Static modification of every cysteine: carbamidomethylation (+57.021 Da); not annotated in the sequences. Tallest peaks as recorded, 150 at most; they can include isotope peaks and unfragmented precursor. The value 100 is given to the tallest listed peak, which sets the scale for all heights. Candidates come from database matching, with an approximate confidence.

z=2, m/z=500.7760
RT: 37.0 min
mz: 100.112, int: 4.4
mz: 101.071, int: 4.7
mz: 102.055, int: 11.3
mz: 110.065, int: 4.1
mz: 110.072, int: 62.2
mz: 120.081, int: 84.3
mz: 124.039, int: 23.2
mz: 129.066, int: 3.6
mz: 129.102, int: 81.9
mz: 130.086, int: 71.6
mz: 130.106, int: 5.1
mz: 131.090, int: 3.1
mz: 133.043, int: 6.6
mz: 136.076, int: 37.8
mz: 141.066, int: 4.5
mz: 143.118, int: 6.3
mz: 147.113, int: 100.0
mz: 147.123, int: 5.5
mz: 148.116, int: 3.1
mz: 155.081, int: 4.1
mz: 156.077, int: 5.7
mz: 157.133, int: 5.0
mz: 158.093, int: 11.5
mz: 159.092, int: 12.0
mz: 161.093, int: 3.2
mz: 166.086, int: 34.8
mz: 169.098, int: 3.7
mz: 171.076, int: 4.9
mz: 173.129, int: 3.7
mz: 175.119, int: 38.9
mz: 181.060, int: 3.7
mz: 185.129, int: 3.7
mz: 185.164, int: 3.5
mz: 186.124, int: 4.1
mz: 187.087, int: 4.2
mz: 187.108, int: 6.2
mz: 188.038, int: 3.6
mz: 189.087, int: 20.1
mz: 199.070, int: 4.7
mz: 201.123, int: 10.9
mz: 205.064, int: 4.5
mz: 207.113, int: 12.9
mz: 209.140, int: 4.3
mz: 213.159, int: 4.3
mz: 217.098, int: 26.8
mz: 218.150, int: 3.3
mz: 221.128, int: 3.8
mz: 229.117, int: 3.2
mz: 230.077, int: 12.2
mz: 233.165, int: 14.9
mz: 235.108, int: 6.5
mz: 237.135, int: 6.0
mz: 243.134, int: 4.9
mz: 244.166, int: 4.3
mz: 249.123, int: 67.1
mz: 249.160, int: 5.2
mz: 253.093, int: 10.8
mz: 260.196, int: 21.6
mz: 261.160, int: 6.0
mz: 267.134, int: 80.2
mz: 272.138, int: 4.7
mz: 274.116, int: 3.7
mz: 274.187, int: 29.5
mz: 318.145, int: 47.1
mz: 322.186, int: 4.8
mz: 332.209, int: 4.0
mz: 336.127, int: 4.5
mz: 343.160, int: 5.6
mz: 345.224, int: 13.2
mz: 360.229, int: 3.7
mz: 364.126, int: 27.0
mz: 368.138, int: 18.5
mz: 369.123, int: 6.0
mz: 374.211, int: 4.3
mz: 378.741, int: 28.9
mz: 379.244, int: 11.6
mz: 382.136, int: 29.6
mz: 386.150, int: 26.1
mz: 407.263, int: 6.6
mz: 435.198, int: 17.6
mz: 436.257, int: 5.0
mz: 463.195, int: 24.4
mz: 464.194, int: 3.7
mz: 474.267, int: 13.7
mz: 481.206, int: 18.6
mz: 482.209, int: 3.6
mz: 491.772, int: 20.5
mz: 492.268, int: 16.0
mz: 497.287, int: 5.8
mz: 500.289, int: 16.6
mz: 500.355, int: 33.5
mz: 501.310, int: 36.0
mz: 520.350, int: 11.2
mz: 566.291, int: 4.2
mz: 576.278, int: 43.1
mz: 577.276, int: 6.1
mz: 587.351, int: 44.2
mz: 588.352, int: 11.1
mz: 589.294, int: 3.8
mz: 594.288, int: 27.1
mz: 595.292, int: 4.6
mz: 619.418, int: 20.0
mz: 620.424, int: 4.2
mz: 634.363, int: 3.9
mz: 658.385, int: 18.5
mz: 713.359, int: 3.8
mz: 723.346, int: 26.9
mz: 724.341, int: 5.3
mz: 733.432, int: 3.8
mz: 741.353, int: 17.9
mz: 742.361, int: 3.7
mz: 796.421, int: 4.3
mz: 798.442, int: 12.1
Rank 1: EDHVLFIK
Confidence: confident, 99%
Modified residues: none; Calculated mass: 999.5389 Da; Precursor mass error: -1.5 ppm; Matched intensity: 48%; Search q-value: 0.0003; Taxon: Mus musculus; Neutral mass: 999.537 Da
Interpreted peaks: {"147.113": "y1", "120.081": "F immonium", "129.102": "y1-H2O", "130.086": "y1-NH3", "110.072": "H immonium", "576.278": "b5-H2O", "382.136": "b3", "378.741": "y6++", "594.288": "b5", "364.126": "b3-H2O", "723.346": "b6-H2O", "463.195": "b4-H2O", "260.196": "y2", "491.772": "parent-H2O++", "619.418": "y5", "481.206": "b4", "741.353": "b6", "233.165": "internal LF-CO", "379.244": "y6++ 13C", "102.055": "a1", "520.350": "y4", "253.093": "internal DH", "407.263": "y3", "577.276": "b5-H2O 13C", "261.160": "internal LF", "237.135": "internal HV", "497.287": "internal HVLF", "130.106": "y1-H2O 13C", "436.257": "y7++", "595.292": "b5 13C", "209.140": "internal HV-CO", "213.159": "internal VL", "620.424": "y5 13C", "566.291": "a5", "713.359": "a6", "742.361": "b6 13C", "360.229": "internal VLF", "482.209": "b4 13C", "185.164": "internal VL-CO", "148.116": "y1 13C", "131.090": "y1-NH3 13C"}

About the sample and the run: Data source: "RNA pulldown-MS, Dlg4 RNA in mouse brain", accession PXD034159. The sample was obtained from Mus musculus. Experimental condition: material: brain lysate; extract: RNA pulldown eluate (biotin elution). Protease for the digest: trypsin. Recorded on Q Exactive HF.